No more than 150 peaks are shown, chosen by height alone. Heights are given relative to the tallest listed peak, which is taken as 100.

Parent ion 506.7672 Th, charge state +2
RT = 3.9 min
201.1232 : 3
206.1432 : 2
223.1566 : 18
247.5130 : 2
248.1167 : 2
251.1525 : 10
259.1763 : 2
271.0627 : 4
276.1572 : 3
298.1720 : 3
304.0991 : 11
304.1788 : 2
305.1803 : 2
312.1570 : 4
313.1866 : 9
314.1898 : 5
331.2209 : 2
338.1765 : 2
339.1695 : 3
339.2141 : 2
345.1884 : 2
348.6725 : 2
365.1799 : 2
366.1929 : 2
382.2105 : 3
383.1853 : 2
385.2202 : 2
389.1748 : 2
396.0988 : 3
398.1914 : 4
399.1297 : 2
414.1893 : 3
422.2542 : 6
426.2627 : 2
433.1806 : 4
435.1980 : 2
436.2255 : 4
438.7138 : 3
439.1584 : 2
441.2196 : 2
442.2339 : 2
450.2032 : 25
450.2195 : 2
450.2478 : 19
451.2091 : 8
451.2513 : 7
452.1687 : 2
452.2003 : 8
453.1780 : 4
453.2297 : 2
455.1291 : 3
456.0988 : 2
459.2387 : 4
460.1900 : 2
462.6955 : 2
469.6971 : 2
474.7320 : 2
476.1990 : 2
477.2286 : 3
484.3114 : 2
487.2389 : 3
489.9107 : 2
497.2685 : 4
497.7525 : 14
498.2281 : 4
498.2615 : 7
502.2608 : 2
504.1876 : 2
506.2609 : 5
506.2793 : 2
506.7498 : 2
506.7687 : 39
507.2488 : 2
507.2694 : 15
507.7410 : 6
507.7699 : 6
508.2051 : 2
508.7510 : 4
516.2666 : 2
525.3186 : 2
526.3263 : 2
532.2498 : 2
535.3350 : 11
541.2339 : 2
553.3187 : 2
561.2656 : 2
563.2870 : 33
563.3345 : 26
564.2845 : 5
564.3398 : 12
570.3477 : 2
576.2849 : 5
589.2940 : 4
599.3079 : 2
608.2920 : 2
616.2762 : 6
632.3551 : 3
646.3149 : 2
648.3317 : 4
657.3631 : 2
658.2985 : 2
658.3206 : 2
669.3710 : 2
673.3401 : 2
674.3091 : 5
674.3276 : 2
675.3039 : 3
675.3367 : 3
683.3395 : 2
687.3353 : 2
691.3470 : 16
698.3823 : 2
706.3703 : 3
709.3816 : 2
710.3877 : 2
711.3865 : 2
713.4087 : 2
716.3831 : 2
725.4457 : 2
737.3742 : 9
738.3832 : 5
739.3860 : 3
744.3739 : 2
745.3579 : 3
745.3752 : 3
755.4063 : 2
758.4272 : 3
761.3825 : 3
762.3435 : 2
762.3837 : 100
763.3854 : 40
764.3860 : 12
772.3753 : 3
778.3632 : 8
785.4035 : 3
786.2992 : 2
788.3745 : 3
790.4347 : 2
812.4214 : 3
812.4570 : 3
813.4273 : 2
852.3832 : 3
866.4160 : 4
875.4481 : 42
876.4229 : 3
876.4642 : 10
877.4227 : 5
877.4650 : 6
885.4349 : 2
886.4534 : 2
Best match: HIAQLC(+71.04)EK (99%)
Modifications: propionamide on C6; Molecular formula: C43H73N13O13S; Theoretical neutral mass: 1011.5172 Da; Intensity explained: 57%; Backbone bonds with an ion: 6 of 7; Observed mass: 1011.520 Da
Peak annotations:
762.3837	y6
763.3854	y6 isotope
506.7687	p(2+)
563.2870	y4
563.3345	b5
450.2032	y3
450.2478	b4
223.1566	a2
691.3470	y5
507.2694	p(2+) isotope
497.7525	p-18(2+)
564.3398	b5 isotope
764.3860	y6 2nd isotope
535.3350	a5
304.0991	C(+71.04)E internal
251.1525	b2
313.1866	IAQ internal
737.3742	b6
451.2091	y3 isotope
451.2513	b4 isotope
498.2615	p-17(2+)
507.7699	p(2+) 2nd isotope
422.2542	a4
738.3832	b6 isotope
674.3091	y5-17
866.4160	b7
433.1806	y3-17
739.3860	b6 2nd isotope
745.3579	y6-17
276.1572	y2
487.2389	AQLC(+71.04) internal
673.3401	y5-18
744.3739	y6-18
709.3816	a6
304.1788	b3-18

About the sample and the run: Sample: Homo sapiens. Recorded for this sample: material: cerebral cortex; clinical group: Alzheimer disease; extract: sarkosyl-insoluble fraction. The digestion used trypsin. Recorded on timsTOF Pro.